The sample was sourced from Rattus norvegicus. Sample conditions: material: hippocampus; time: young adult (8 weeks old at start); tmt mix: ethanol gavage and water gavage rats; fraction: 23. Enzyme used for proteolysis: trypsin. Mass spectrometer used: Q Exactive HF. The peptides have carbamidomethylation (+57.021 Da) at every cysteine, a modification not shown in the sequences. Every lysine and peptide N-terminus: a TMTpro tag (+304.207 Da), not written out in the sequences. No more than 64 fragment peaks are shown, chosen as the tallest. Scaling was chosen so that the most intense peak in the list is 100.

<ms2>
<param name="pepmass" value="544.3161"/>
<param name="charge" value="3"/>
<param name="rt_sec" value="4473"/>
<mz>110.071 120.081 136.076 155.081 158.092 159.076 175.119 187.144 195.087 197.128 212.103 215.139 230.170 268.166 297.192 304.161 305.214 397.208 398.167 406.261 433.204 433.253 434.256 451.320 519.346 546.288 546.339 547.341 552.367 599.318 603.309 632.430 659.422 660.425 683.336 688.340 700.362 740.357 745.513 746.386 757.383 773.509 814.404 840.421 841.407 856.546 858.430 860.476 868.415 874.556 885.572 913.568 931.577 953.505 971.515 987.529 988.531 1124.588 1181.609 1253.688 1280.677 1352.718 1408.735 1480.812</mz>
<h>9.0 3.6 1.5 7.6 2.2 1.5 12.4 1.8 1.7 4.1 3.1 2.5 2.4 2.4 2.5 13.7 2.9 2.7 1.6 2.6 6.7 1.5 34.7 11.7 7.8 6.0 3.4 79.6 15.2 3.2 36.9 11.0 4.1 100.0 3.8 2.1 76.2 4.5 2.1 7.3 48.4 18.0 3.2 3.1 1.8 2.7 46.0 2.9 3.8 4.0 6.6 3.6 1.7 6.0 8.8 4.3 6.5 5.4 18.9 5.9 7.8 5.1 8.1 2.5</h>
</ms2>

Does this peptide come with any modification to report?
No.

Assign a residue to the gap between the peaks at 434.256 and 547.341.
They sit 113.085 apart, and that matches leucine or isoleucine (L/I) (residue mass 113.084).

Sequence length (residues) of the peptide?
12 residues long.

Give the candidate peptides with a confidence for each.
ELLLTGPGLEER
Posterior probability: 99%

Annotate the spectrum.
int. GP 155.081, y1-NH3 158.092, int. TG 159.076, y1 175.119, int. LT-CO 187.144, int. LT-H2O 197.128, int. GPG 212.103, int. LT 215.139, int. PGL 268.166, y2 304.161, intact tag 305.214, int. PGLE 397.208, a1 406.261, y3 433.204, b1 434.256, a2 519.346, y4 546.288, b2 547.341, y5 603.309, a3 632.430, b3 660.425, y6-NH3 683.336, y6 700.362, y7-NH3 740.357, a4 745.513, y7 757.383, b4 773.509, y8-H2O 840.421, y8-NH3 841.407, b5-H2O 856.546, y8 858.430, b5 874.556, b6-H2O 913.568, b6 931.577, y9-H2O 953.505, y9 971.515

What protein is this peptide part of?
Leucine rich repeat containing 47 (Lrrc47, F1LT49), residues 45 to 56.

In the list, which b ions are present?
b1, b2, b3, b4, b5 and b6.